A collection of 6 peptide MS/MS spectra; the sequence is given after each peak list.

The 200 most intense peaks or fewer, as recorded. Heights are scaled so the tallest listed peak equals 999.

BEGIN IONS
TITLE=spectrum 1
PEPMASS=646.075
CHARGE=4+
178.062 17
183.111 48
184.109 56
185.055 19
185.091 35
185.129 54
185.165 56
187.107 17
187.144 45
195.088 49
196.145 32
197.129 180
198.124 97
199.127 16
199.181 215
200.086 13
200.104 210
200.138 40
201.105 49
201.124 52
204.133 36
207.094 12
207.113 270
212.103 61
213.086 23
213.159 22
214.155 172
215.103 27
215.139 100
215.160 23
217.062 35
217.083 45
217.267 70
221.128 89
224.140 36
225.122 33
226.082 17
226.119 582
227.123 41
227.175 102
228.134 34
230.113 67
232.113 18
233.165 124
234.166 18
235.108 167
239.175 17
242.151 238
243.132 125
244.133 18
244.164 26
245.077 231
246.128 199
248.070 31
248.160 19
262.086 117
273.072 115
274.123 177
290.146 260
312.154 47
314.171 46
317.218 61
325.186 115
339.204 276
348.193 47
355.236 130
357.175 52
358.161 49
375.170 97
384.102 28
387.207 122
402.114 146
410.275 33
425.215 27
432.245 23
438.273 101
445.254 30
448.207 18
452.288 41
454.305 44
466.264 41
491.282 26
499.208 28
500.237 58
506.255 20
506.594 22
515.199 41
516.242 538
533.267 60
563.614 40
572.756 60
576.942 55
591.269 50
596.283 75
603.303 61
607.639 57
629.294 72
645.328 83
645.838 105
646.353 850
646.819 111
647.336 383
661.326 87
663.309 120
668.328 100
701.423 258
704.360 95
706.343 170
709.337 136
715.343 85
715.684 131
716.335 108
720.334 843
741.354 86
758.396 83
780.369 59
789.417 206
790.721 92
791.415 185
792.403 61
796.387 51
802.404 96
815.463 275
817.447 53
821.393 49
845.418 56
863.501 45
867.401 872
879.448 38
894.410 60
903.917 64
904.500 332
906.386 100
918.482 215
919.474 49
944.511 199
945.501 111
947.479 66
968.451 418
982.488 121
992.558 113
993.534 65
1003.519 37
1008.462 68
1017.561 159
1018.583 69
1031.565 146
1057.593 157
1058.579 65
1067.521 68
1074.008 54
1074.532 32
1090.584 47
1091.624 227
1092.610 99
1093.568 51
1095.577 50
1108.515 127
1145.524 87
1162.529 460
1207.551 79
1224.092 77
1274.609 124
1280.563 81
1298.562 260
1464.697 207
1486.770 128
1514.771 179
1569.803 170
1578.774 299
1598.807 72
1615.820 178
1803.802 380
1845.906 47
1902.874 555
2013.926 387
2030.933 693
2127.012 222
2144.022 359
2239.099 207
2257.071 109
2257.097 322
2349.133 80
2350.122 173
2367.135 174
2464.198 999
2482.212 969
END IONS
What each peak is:
  290.146 y2
  516.242 y4
  663.309 y5
  720.334 y6
  867.401 y7
  968.451 y8
  1162.529 y10
  1803.802 y16
  1902.874 y17
  2030.933 y18
  2144.022 y19
  715.343 y19+++
  2257.097 y20
  2482.212 y22
  197.129 b2
  325.186 b3
  438.273 b4
  572.756 y10-H2O++
  2013.926 y18-NH3
  2127.012 y19-NH3
  2239.099 y20-H2O
  2367.135 y21-H2O
  2464.198 y22-H2O
  410.275 a4
  187.107 int(VS)
  195.088 int(GH)
  198.124 int(PQ-CO)
  199.181 int(II-CO)
  200.138 int(QV-CO)
  214.155 int(QI-CO)
  217.083 int(SE)
  226.119 int(PQ)
  227.175 int(II)
  228.134 int(QV)
  242.151 int(QI)
  245.077 int(ED)
  339.204 int(PQI)
  355.236 int(QII)
  452.288 int(PQII)
  454.305 int(IIQV)
  199.127 int(PQ-CO) iso1
  215.160 int(QI-CO) iso1
  227.123 int(PQ) iso1
  715.684 y19+++ iso1
Sequence: VPQIIQVSERPGDGHTFGFPEDR (prob. 99%)
Modifications: none
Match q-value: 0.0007
Species: Danio rerio

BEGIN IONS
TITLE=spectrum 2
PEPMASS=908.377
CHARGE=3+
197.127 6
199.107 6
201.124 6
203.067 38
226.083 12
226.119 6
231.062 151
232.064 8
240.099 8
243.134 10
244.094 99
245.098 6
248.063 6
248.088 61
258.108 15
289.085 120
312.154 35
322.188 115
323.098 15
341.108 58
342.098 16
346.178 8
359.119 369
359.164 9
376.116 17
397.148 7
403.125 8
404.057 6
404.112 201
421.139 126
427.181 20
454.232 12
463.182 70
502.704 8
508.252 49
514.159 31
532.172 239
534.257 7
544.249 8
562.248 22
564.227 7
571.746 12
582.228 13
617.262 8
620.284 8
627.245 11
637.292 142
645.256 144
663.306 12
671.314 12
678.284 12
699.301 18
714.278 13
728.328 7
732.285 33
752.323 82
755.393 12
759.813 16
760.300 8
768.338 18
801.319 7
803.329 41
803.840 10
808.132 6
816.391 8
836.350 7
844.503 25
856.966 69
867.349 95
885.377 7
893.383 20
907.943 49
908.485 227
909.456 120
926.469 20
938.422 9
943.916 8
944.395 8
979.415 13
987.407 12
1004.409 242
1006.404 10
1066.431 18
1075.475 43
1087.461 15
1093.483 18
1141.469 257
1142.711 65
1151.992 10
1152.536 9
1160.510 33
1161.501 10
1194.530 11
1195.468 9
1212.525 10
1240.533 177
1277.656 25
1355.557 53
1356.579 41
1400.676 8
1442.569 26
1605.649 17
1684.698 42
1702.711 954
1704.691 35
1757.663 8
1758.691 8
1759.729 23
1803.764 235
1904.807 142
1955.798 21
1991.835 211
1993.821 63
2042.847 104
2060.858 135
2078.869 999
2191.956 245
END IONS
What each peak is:
  322.188 y2
  226.119 y3++
  508.252 y4
  637.292 y5
  752.323 y6
  867.349 y7
  1004.409 y8
  502.704 y8++
  1141.469 y9
  1240.533 y10
  1355.557 y11
  678.284 y11++
  759.813 y12++
  1605.649 y13
  803.329 y13++
  1702.711 y14
  1803.764 y15
  1904.807 y16
  1991.835 y17
  2078.869 y18
  2191.956 y19
  1160.510 y20++
  289.085 b2
  404.112 b3
  532.172 b4
  645.256 b5
  732.285 b6
  1684.698 y14-H2O
  893.383 y15-H2O++
  944.395 y16-NH3++
  2060.858 y18-H2O
  1151.992 y20-NH3++
  514.159 b4-H2O
  627.245 b5-H2O
  714.278 b6-H2O
  376.116 a3
  617.262 a5
  199.107 int(TP)
  201.124 int(IS)
  203.067 int(DD-CO)
  231.062 int(DD)
  244.094 int(DQ)
  359.119 int(DDQ)
  463.182 int(PSYD)
  562.248 int(PSYDV)
  232.064 int(DD) iso1
  245.098 int(DQ) iso1
Sequence: (+42.01)-MDDQISSTTPSYDVHHDDEGEFR (prob. 99%)
Modifications: acetylation on the N-terminus
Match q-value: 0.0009
Species: Danio rerio

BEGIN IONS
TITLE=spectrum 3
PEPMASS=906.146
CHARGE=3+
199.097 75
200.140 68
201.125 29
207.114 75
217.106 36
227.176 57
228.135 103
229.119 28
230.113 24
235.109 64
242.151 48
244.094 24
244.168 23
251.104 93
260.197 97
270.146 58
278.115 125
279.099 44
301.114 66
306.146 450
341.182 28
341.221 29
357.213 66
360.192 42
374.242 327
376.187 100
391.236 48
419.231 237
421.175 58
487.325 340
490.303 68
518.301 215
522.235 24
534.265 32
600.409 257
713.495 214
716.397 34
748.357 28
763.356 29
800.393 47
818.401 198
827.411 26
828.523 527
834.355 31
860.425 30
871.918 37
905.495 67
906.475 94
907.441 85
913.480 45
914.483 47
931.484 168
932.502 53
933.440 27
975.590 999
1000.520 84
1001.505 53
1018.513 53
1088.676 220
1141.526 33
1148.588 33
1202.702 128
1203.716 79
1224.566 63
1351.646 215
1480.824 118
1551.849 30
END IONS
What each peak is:
  260.197 y2
  374.242 y3
  487.325 y4
  244.168 y4++
  600.409 y5
  713.495 y6
  828.523 y7
  975.590 y8
  1088.676 y9
  1202.702 y10
  1480.824 y12
  1551.849 y13
  306.146 b3
  419.231 b4
  518.301 b5
  818.401 b8
  931.484 b9
  1018.513 b10
  1351.646 b13
  357.213 y3-NH3
  800.393 b8-H2O
  913.480 b9-H2O
  1000.520 b10-H2O
  1001.505 b10-NH3
  391.236 a4
  490.303 a5
  200.140 int(NL-CO)
  201.125 int(IS)
  207.114 int(SF-CO)
  227.176 int(LL)
  228.135 int(NL)
  229.119 int(DL)
  235.109 int(SF)
  242.151 int(QI)
  244.094 int(DQ)
  251.104 int(DY-CO)
  278.115 int(YN)
  279.099 int(DY)
  301.114 int(GDQ)
  341.221 int(LLN)
  376.187 int(LFD)
  421.175 int(SFAD)
  914.483 b9-H2O iso1
Sequence: TGFLVGDQISFADYNLFDLLLNLK (prob. 99%)
Modifications: none
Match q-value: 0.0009
Species: Danio rerio

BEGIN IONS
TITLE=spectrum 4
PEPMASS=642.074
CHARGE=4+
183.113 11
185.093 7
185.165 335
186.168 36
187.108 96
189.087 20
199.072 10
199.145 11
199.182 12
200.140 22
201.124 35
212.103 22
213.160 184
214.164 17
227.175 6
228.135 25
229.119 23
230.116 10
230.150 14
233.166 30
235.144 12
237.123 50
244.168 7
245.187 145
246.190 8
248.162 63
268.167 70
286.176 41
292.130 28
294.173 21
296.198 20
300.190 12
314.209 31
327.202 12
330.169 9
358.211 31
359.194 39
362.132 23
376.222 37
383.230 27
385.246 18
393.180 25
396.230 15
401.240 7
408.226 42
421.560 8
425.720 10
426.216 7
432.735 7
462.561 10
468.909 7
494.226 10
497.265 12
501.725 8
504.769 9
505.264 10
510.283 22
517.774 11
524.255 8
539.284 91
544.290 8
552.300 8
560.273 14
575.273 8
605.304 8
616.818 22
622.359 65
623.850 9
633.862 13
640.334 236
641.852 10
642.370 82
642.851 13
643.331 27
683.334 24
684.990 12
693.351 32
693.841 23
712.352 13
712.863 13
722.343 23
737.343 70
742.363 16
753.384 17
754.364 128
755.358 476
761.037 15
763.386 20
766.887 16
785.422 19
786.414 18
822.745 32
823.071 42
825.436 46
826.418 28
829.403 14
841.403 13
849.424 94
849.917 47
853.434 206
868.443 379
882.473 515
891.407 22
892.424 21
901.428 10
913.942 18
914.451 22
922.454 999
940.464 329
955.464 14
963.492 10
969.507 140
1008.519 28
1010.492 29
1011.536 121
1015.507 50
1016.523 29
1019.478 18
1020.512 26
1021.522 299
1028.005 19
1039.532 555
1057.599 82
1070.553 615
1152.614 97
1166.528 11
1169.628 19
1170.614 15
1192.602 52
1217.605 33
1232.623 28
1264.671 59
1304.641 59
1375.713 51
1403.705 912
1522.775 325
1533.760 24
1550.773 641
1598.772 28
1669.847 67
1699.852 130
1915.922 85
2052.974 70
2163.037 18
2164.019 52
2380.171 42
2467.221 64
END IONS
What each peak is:
  248.162 y2
  376.222 y3
  539.284 y4
  640.334 y5
  755.358 y6
  868.443 y7
  1015.507 y8
  1915.922 y16
  2052.974 y17
  684.990 y17+++
  822.745 y21+++
  187.108 b2
  286.176 b3
  385.246 b4
  1008.519 b9
  504.769 b9++
  1192.602 b11
  1403.705 b13
  1550.773 b14
  849.424 b15++
  963.492 b17++
  230.150 y2-H2O
  358.211 y3-H2O
  359.194 y3-NH3
  737.343 y6-H2O
  425.720 y7-H2O++
  426.216 y7-NH3++
  722.343 y12-NH3++
  2163.037 y18-H2O
  2164.019 y18-NH3
  268.167 b3-H2O
  544.290 b10-H2O++
  693.351 b13-H2O++
  693.841 b13-NH3++
  1533.760 b14-NH3
  766.887 b14-H2O++
  1375.713 a13
  1522.775 a14
  327.202 int(VVQ)
  330.169 int(LDT)
  393.180 int(TYQ)
  408.226 int(FFL)
  494.226 int(TYQT)
Sequence: VSVVQHSDRPSPNFFLDTYQTK (prob. 99%)
Modifications: none
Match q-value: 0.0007
Species: Danio rerio

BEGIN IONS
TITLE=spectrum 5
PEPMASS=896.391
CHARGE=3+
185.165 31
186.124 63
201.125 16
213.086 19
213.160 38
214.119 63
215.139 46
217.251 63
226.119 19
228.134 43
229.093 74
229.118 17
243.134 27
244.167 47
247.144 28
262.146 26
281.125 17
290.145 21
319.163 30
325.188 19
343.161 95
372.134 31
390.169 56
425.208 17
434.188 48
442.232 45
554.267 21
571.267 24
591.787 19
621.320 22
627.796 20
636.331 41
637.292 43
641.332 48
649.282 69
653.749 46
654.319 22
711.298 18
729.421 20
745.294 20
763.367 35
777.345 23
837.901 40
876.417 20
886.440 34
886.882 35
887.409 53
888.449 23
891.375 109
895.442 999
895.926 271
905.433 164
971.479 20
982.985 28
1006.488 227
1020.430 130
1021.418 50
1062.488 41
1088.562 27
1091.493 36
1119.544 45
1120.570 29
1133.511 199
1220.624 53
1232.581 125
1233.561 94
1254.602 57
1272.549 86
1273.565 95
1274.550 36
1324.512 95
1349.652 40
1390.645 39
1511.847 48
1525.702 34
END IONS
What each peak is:
  319.163 y3
  434.188 y4
  649.282 y6
  777.345 y7
  891.375 y8
  1020.430 y9
  1133.511 y10
  1232.581 y11
  229.093 b2
  1324.512 b13-H2O
Sequence: NNFGGAEDGYDTTIVLENQSQDGDK (prob. 90%)
Modifications: none
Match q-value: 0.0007
Species: Danio rerio

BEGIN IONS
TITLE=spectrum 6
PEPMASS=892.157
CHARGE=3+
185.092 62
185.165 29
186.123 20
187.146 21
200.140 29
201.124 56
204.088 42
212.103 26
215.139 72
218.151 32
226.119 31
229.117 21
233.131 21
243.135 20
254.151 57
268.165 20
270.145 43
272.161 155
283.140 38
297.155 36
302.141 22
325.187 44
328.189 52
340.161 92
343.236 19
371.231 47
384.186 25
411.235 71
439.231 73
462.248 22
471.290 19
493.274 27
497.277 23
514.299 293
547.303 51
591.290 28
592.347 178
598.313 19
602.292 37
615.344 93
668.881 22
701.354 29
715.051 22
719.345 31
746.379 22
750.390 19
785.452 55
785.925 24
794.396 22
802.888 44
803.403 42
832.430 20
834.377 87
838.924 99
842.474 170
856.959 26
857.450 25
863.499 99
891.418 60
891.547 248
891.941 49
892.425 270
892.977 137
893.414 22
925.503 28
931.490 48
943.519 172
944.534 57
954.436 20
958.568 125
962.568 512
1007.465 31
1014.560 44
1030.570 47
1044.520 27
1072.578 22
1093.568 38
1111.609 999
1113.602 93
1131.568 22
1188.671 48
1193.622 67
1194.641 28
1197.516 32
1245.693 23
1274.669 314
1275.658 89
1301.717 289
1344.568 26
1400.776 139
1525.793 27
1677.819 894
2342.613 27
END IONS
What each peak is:
  218.151 y2
  514.299 y5
  615.344 y6
  785.452 y8
  842.474 y9
  943.519 y10
  1014.560 y11
  1111.609 y12
  1274.669 y13
  856.959 y19++
  272.161 b3
  371.231 b4
  863.499 b10
  962.568 b11
  1301.717 b16
  1400.776 b17
  200.140 y2-H2O
  201.124 y2-NH3
  497.277 y5-NH3
  598.313 y6-NH3
  925.503 y10-H2O
  547.303 y12-H2O++
  254.151 b3-H2O
  343.236 a4
  187.146 int(LT-CO)
  212.103 int(GPG)
  215.139 int(LT)
  226.119 int(PAG)
  268.165 int(VPA)
  270.145 int(PAT)
  283.140 int(AGPG)
  297.155 int(PAQ)
  325.187 int(VPAG)
  340.161 int(PGAGG)
  384.186 int(PATGG)
  439.231 int(PGAGGV)
  493.274 int(PAGPGI)
Sequence: TGIVPAGPGIVPGAGGVYPATGGLTPAQAK (prob. 90%)
Modifications: none
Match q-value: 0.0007
Species: Danio rerio

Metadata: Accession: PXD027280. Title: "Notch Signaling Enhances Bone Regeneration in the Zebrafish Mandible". The origin of the sample is Danio rerio. The sample was digested using trypsin. The mass spectrometer was Q Exactive HF. Fragment peaks have been charge-reduced to 1+ wherever their charge could be determined.